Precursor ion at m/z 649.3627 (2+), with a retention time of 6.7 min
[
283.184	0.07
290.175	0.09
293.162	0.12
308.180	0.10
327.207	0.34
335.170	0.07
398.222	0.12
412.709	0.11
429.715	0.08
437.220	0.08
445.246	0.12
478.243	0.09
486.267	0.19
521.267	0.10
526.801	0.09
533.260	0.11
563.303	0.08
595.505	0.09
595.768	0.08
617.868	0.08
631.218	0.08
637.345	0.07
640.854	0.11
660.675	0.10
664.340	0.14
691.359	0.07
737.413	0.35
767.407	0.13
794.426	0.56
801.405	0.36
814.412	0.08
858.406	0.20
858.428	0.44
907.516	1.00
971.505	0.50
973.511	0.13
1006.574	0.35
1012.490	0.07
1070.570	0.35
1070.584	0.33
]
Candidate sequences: {"NLVIGHTQM(ox)LR": 0.99}
Theoretical neutral mass: 1296.6972 Da
Intensity explained: 54%
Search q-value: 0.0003
Peak assignments: b3 = 327.21, y7++ = 429.72, y8++ = 486.27, y4 = 563.30, precursor-NH3++ = 640.85, y5 = 664.34, y7-CH4SO = 794.43, y6 = 801.41, y7 = 858.43, y8-CH4SO = 907.52, y8 = 971.51, y9 = 1070.58

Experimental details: The peptides come from proteins digested with trypsin.